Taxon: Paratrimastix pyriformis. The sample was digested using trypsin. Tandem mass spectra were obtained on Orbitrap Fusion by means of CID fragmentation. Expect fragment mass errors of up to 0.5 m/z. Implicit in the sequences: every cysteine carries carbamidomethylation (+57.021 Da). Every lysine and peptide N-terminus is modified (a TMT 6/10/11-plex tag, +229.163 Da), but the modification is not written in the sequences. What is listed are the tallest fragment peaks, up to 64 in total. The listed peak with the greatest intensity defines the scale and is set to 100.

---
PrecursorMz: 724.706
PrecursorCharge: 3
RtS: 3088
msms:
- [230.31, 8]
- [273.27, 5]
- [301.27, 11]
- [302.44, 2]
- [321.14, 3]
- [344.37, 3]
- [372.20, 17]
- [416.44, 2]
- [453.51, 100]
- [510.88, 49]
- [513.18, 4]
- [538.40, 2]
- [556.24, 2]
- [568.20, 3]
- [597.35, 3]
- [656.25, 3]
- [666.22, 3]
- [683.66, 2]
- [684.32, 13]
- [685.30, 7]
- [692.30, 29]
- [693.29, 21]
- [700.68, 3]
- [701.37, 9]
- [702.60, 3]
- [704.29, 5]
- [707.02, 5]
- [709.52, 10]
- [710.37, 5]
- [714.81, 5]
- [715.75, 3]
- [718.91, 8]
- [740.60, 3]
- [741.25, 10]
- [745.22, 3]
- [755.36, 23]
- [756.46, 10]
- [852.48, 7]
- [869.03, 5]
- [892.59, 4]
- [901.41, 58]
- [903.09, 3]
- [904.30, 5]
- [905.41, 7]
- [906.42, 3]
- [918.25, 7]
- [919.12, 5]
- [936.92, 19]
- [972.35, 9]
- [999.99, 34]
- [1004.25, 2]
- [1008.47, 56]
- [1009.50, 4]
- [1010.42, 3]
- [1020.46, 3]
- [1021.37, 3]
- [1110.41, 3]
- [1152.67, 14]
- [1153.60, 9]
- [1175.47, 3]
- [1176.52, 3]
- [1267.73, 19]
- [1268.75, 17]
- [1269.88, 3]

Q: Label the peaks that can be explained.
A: {"692.30": "y6", "905.41": "y8 +GR", "453.51": "y8(2+)", "1020.46": "y9 +D", "510.88": "y9(2+)", "709.52": "y13(2+)", "901.41": "y17(2+)", "936.92": "y18(2+) +A", "301.27": "b1 +A", "372.20": "b2 +A", "556.24": "b4 +PS", "684.32": "b5 +Q", "755.36": "b6 +A", "1152.67": "b10", "1267.73": "b11 +D", "741.25": "b13(2+) +GR", "999.99": "b18(2+)", "321.14": "y2-NH3", "1175.47": "y11-NH3", "273.27": "a1", "718.91": "parent-H2O(3+)", "685.30": "b5 M+1", "756.46": "b6 M+1", "906.42": "y8 M+1", "1153.60": "b10 M+1", "1268.75": "b11 M+1"}

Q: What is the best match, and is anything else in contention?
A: AAPSQAPQGDDGRPSAVYR
Assignment confidence: 0.99